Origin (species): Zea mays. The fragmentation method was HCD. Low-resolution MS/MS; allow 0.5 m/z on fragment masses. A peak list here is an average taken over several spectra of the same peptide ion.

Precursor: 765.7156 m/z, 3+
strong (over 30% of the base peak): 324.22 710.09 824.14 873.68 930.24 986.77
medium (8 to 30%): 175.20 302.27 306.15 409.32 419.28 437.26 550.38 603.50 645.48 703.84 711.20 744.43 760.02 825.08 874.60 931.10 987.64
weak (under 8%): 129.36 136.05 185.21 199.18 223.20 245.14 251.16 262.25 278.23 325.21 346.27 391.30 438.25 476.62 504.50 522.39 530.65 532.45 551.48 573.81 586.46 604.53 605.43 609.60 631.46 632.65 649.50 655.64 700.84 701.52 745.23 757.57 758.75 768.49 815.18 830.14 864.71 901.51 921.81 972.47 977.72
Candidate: EGHLIVIDEGTAAAAEDGSGARR (90%)
Modifications: none; Elemental formula: C94H155N31O36; Calculated monoisotopic mass: 2294.1251 Da; Backbone bonds with an ion: 9 of 22
Explained peaks: [(175.20, "y1"), (603.50, "y6"), (302.27, "y6^2+"), (645.48, "y14^2+"), (710.09, "y15^2+"), (824.14, "y17^2+"), (873.68, "y18^2+"), (930.24, "y19^2+"), (986.77, "y20^2+"), (703.84, "y21^3+"), (324.22, "b3"), (437.26, "b4"), (550.38, "b5"), (649.50, "b6"), (901.51, "y9-17"), (972.47, "y10-17"), (306.15, "b3-18"), (419.28, "b4-18"), (631.46, "b6-18"), (744.43, "b7-18"), (409.32, "a4"), (760.02, "prec-18^3+"), (438.25, "b4 isotope"), (551.48, "b5 isotope"), (604.53, "y6 isotope"), (745.23, "b7-18 isotope")]